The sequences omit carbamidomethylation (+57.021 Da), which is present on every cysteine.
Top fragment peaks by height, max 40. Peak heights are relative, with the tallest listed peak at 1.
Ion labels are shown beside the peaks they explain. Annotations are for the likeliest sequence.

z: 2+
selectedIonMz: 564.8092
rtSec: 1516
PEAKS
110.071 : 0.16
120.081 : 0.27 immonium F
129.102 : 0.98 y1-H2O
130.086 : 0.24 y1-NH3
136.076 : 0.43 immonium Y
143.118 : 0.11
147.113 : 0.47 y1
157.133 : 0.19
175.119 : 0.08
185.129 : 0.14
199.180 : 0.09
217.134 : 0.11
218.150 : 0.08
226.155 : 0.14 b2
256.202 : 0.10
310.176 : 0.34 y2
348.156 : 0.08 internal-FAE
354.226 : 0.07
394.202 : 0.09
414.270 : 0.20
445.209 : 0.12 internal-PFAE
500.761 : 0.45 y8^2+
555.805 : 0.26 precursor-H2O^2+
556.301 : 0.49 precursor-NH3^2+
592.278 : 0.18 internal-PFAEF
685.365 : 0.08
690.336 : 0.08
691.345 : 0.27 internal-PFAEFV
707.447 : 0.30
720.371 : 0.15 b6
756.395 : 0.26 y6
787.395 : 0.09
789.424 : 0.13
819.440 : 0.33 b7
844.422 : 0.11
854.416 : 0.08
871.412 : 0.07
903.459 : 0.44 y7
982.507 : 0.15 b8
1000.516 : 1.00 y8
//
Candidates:
* KPFAEFVYK (99%)
Calculated mass: 1127.6015 Da
Error: +2.0 ppm
Matched intensity: 75%
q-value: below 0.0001
Order taken from the database: A4-F6

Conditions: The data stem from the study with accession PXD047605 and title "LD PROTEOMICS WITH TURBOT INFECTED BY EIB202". This sample is of Scophthalmus maximus origin. Sample details: material: liver lipid droplets; time: 48 hours post-injection; treatment: PBS injection (control). The proteins underwent trypsin digestion. Measured on Q Exactive HF (HCD).